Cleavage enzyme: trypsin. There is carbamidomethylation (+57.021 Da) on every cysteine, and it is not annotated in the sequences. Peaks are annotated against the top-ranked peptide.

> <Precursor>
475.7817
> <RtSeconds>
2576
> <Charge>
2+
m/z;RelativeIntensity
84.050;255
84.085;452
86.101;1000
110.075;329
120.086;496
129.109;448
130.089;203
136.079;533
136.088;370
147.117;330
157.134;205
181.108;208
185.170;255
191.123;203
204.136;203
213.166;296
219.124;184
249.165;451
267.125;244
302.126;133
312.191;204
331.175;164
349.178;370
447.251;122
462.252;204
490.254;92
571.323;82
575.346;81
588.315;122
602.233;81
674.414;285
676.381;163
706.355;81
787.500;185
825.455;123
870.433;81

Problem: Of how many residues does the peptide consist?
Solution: 8 residues long.

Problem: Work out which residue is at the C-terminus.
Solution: Lysine, symbol K.

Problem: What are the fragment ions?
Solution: 130.089 = y1-NH3 | 136.079 = imm. Y | 147.117 = y1 | 249.165 = a2 | 331.175 = y3-H2O | 349.178 = y3 | 462.252 = y4 | 575.346 = y5 | 674.414 = y6 | 787.500 = y7

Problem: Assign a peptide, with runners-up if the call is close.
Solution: YLVLLSDK
Est. probability: 99%

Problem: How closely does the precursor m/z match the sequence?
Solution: Calculated m/z 475.7815 implies an error of +0.4 ppm.

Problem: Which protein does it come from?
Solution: Flagellar protein (RGC53_01235, A0AAW8XDM2, Helicobacter pylori), residues 253 to 260 (shared; other genes: 33).

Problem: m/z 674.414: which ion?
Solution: Assignment for m/z 674.414: y6, i.e. the last 6 residues (VLLSDK), charge 1+.